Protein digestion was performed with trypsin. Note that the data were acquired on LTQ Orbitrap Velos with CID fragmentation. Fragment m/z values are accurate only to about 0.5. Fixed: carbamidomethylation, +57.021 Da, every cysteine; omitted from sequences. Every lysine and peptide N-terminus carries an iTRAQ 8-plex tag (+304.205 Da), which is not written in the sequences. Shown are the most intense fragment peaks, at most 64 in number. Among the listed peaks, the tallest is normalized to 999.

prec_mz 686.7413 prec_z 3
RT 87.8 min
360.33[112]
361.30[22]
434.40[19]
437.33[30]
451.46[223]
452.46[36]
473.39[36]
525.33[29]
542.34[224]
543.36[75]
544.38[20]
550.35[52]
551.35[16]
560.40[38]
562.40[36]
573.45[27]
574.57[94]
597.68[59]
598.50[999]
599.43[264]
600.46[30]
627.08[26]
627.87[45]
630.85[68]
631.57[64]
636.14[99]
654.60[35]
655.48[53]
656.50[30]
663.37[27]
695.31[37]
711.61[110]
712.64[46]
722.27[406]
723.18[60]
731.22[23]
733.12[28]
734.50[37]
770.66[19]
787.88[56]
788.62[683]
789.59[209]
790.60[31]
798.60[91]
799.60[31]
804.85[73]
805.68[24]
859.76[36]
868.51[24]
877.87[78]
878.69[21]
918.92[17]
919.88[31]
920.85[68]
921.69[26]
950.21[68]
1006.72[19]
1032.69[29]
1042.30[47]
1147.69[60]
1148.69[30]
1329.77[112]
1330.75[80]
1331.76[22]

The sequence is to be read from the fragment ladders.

The precursor appears at m/z 686.7413 with charge 3+; its neutral mass is 2057.202 Da.

y ladder from the C-terminus, baseline water + proton = 19.018:
y1 451.46: +432.44 = K(+304.21)
y2 598.50: +147.04 = F
y3 711.61: +113.11 = L/I
y4 798.60: +86.99 = S
Whole peptide (MH+) minus the last y ion: 1259.61 = an unassigned stretch

b ions: N-terminus first, starting mass one proton (1.007):
b1 434.40: +433.39 = E with the terminal +304.21
b2 562.40: +128.00 = Q
b4 788.62: +226.22 = a gap (could be E + P, or L/I + L/I, in either order)
b6 1032.69: +244.07 = a gap (could be D + E, or F + P, or L/I + M, or M(+15.99) + P, in either order)
b7 1147.69: +115.00 = D

From b 1147.69, y 798.60 and the neutral mass: 112.93 = L/I

So far the sequence reads EQ{226.22}{244.07}DLSLFK, with masses in place of the unread parts. L = Leu or Ile.

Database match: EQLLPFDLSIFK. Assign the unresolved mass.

226.22 Da is LL, whose residues add up to 226.168.
244.07 Da is PF, whose residues add up to 244.121.
Peptide mass: 2057.202 Da (calculated).

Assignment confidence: 0.99
Assigned peaks:
  451.46 y(1)
  598.50 y(2)
  711.61 y(3)
  798.60 y(4)
  636.14 y(8) 2+
  434.40 b(1)
  562.40 b(2)
  788.62 b(4)
  1032.69 b(6)
  1147.69 b(7)
  574.57 b(7) 2+
  731.22 b(10) 2+
  1329.77 b(9)-H2O
  722.27 b(10)-H2O 2+
  452.46 y(1) isotope
  599.43 y(2) isotope
  712.64 y(3) isotope
  789.59 b(4) isotope
  799.60 y(4) isotope
  1148.69 b(7) isotope
  1330.75 b(9)-H2O isotope